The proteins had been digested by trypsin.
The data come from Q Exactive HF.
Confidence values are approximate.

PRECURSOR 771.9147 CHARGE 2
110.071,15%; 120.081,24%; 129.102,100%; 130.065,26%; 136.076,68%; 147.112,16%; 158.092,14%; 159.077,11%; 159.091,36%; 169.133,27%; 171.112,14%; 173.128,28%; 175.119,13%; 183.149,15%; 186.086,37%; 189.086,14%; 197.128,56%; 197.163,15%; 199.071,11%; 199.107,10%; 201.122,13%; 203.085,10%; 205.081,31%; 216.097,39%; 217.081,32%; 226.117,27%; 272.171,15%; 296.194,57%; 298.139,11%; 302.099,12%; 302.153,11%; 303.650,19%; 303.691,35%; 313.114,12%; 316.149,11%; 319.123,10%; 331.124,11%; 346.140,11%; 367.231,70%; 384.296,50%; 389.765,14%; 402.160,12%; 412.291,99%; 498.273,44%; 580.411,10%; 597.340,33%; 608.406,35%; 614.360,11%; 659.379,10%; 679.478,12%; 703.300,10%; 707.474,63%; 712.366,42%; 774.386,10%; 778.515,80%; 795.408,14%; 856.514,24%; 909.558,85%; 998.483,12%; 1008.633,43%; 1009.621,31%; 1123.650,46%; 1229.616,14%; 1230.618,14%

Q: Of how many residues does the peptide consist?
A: The peptide is 15 residues long.

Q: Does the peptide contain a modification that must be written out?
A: None.

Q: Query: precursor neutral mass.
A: The calculation (m/z − 1.00728) × 2 returns 1541.815 Da.

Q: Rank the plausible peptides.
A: {"KLGIPVVAMVDTNAD": 0.99}

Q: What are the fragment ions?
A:
- y2, 205.081
- int(PVV), 296.194
- int(VDT-H2O), 298.139
- y3-NH3, 302.099
- int(VAM), 302.153
- int(DTN-H2O), 313.114
- int(VDT), 316.149
- y3, 319.123
- int(DTN), 331.124
- int(MVD), 346.140
- int(GIPV), 367.231
- a4, 384.296
- b8++, 389.765
- y4-H2O, 402.160
- b4, 412.291
- int(PVVAM), 498.273
- int(PVVAMV), 597.340
- b6, 608.406
- b7, 707.474
- b8, 778.515
- b9, 909.558
- b10, 1008.633
- b11, 1123.650

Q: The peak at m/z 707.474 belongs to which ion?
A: Peak m/z 707.474 -> b7: the first 7 residues (KLGIPVV), charge 1+.

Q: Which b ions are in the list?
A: b4, b6, b7, b8, b9, b10 and b11.

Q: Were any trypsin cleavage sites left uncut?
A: 1, after K1.